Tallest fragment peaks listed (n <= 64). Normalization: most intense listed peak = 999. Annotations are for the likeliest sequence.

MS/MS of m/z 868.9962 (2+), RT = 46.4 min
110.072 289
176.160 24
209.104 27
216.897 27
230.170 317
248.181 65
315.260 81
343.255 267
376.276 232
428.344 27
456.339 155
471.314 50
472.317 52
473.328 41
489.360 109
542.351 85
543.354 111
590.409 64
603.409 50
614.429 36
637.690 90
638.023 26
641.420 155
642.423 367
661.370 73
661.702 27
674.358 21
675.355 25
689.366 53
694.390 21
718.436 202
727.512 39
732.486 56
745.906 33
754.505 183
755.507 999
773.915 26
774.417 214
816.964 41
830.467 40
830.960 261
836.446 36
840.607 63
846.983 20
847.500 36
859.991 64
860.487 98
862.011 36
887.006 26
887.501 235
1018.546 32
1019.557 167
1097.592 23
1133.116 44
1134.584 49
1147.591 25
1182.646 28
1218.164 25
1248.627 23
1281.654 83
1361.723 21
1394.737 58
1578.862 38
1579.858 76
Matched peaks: y1+ at 376.276 | y2+ at 489.360 | y3+ at 590.409 | y7+ at 1019.557 | y8+ at 1134.584 | y9+ at 1281.654 | y10+ at 1394.737 | b1+ at 343.255 | b2+ at 456.339 | b3+ at 603.409 | b4+ at 718.436 | b7+ at 1018.546 | b8+ at 1147.591 | b9+ at 1248.627 | b10+ at 1361.723 | y10-NH3++ at 689.366 | a1+ at 315.260 | a2+ at 428.344 | prec-H2O++ at 859.991 | prec-NH3++ at 860.487 | intact tag at 230.170
Best match: [+229.1629]-LIFDGNEETLK[+229.1629]
Probability correct: 99%
Monoisotopic mass: 1735.9762 Da; Precursor mass error: +0.9 ppm; Intensity explained: 34%; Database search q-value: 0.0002; Observed mass: 1735.978 Da; Stretches of unproven order: G5-E7

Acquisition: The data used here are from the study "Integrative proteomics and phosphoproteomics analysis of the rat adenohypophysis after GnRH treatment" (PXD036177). The sample originates from Rattus norvegicus. Experimental condition: material: adenohypophysis; multiplexed conditions: negative control and GnRH (gonadorelin) treated. Proteolytic enzyme: trypsin. The spectra come from Q Exactive HF, and fragmentation was by HCD.